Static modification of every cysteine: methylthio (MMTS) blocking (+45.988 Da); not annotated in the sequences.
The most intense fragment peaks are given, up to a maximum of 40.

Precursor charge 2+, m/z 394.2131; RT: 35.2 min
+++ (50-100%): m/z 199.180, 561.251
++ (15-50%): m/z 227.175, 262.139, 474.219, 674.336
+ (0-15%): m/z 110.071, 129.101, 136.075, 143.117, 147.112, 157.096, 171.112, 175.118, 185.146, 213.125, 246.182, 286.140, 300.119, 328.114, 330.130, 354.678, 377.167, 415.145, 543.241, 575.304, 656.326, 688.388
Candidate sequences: {"LLSPDDK": 0.50, "LISPDDK": 0.50}
These differ only by I and L, which have the same mass.
Precursor neutral mass: 786.412 Da
Annotation under the best match: y1-H2O (129.101), y1 (147.112), a2 (199.180), b2 (227.175), y2 (262.139), internal-SPD (300.119), internal-PDD (328.114), y3 (377.167), internal-SPDD (415.145), y4 (474.219), y5-H2O (543.241), y5 (561.251), y6-H2O (656.326), y6 (674.336)

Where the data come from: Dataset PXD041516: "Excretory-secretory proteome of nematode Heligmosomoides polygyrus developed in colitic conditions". The sample analysed here came from Heligmosomoides polygyrus bakeri. Recorded for this sample: material: excretory-secretory products; time: L4 stage (6 days post infection). The peptides result from digestion with trypsin. What were the spectra measured on? LTQ Orbitrap Elite.